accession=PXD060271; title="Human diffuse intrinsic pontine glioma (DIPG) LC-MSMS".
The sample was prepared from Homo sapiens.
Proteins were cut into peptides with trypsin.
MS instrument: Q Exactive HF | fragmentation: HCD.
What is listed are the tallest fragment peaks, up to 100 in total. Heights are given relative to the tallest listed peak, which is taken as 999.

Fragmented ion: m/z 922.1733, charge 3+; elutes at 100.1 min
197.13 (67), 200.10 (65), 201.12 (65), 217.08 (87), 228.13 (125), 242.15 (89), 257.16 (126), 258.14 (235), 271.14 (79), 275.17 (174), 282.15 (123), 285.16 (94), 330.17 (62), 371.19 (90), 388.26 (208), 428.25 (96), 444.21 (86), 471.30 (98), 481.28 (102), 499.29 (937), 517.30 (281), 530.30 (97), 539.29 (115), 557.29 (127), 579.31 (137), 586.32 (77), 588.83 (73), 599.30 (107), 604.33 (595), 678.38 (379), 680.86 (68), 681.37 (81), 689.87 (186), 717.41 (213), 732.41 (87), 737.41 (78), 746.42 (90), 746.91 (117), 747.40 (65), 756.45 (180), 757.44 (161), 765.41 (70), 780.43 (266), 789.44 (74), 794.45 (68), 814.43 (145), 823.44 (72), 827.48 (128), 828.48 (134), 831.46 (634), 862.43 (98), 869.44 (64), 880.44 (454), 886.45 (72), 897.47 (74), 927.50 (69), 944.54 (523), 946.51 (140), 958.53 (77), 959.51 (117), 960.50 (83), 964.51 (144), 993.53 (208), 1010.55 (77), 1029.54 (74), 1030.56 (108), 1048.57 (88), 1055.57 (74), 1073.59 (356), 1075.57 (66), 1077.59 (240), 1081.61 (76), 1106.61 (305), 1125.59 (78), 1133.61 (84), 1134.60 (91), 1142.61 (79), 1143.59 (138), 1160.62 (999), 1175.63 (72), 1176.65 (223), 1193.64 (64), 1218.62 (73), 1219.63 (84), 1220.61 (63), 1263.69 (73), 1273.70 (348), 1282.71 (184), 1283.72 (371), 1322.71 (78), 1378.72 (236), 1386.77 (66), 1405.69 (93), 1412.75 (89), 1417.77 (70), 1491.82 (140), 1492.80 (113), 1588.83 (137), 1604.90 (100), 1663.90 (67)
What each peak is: 275.17 -> y2 +QK | 388.26 -> y3 +I | 517.30 -> y4 +E | 604.33 -> y5 +S | 717.41 -> y6 +I | 831.46 -> y7 +N | 944.54 -> y8 +L | 1073.59 -> y9 +E | 1160.62 -> y10 +S | 1273.70 -> y11 +L | 1386.77 -> y12 +L | 1588.83 -> y14 +SD | 1133.61 -> y21^2+ | 258.14 -> b2 +KE | 428.25 -> b4 +GL | 499.29 -> b5 +A | 780.43 -> b8 +PPS | 964.51 -> b10 +PS | 1077.59 -> b11 +L | 539.29 -> b11^2+ | 1176.65 -> b12 +V | 588.83 -> b12^2+ | 1263.69 -> b13 +S | 1378.72 -> b14 +D | 689.87 -> b14^2+ | 1491.82 -> b15 +L | 746.42 -> b15^2+ | 1604.90 -> b16 +L | 257.16 -> y2-H2O | 586.32 -> y5-H2O | 814.43 -> y7-NH3 | 1055.57 -> y9-H2O | 1142.61 -> y10-H2O | 1143.59 -> y10-NH3 | 481.28 -> b5-H2O | 579.31 -> b6-NH3 | 946.51 -> b10-H2O | 530.30 -> b11-H2O^2+ | 680.86 -> b14-H2O^2+ | 737.41 -> b15-H2O^2+ | 794.45 -> b16-NH3^2+ | 958.53 -> b19-H2O^2+ | 201.12 -> internal SL | 217.08 -> internal SE | 228.13 -> internal LN | 242.15 -> internal IQ | 282.15 -> internal PPS | 330.17 -> internal LSE | 371.19 -> internal EIQ | 444.21 -> internal SELN
Candidates, best first:
* KEGLAPPSPSLVSDLLSELNISEIQK (99%)
Elemental formula: C122H206N30O42
Precursor mass error: +2.7 ppm
Explained intensity: 63%
Bond coverage: 19 of 25
Observed mass: 2763.498 Da
Order not shown by the fragments: K1-E2, G3-L4, P6-S8, P9-S10, Q25-K26